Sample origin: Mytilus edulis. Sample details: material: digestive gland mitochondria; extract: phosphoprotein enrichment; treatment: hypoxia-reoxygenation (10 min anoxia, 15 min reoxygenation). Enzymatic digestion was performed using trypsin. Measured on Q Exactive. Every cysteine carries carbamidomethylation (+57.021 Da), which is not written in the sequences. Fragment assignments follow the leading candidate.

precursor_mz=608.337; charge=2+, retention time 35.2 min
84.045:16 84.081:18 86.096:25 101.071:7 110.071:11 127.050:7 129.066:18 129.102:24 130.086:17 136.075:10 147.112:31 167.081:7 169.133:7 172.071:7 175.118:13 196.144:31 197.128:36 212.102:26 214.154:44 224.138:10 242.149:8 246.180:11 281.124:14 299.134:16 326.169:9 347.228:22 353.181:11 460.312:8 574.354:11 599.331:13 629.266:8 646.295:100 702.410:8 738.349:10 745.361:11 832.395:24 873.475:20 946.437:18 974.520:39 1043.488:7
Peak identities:
147.112  y1
246.180  y2
347.228  y3
460.312  y4
574.354  y5
702.410  y6
873.475  y8
974.520  y9
242.149  b2
129.102  y1-H2O
130.086  y1-NH3
224.138  b2-H2O
326.169  b3-NH3
738.349  b7-H2O
101.071  a1
214.154  a2
599.331  precursor-H2O++
84.045  immonium Q-NH3
84.081  immonium K-NH3
86.096  immonium L/I
First choice: QITGNQNITVK
How sure: 99%
Modified residues: none
Chemical formula: C51H90N16O18
Calculated monoisotopic mass: 1214.6619 Da
Share of listed intensity explained: 48%
Bonds covered: 8 of 10
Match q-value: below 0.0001
Protein's organism: Mytilus edulis
Precursor neutral mass: 1214.659 Da
Stretches of unproven order: Q1-I2, G4-N5